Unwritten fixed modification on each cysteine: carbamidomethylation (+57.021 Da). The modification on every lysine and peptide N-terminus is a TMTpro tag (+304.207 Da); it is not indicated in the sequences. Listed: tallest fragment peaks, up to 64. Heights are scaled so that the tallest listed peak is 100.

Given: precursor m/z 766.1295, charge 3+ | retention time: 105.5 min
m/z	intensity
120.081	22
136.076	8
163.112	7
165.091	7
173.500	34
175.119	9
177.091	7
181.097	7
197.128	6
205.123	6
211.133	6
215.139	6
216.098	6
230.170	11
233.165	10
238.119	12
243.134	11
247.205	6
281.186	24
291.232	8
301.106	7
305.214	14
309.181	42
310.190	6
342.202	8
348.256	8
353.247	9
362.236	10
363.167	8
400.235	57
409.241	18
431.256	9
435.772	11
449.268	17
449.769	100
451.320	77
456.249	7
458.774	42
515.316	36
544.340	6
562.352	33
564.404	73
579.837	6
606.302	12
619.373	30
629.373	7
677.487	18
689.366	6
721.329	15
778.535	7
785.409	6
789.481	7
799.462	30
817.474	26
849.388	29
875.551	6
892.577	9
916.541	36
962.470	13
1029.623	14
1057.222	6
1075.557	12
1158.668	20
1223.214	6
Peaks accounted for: 120.081 is imm. F, 305.214 is cleaved tag, 342.202 is int VLE, 362.236 is b1, 363.167 is int FNT, 431.256 is b2-H2O, 449.268 is b2, 451.320 is y1, 544.340 is b3-H2O, 562.352 is b3, 564.404 is y2, 619.373 is b4, 677.487 is y3, 778.535 is y4, 789.481 is a6, 799.462 is b6-H2O, 817.474 is b6, 875.551 is y5-NH3, 892.577 is y5, 916.541 is b7, 1029.623 is b8, 1158.668 is b9
Leading candidate: GSIGPTVLEVFNTLLK
Confidence in the match: 0.99
Modifications: only the fixed ones; Elemental formula: C94[13C]14H180N20[15N]4O29; Calculated mass: 2295.3699 Da; Intensity explained: 42%; Bond coverage: 13 of 15; Source protein: EFR3 homolog A (Efr3a, A0ABK0LXL3); Residues: 355-370; Stretches of unproven order: P5-T6, V10-F11

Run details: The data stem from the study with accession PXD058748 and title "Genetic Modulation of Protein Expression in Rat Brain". Organism: Rattus norvegicus. Conditions of this sample: material: whole brain. The peptides result from digestion with trypsin. MS/MS on Orbitrap Fusion, fragmentation by HCD.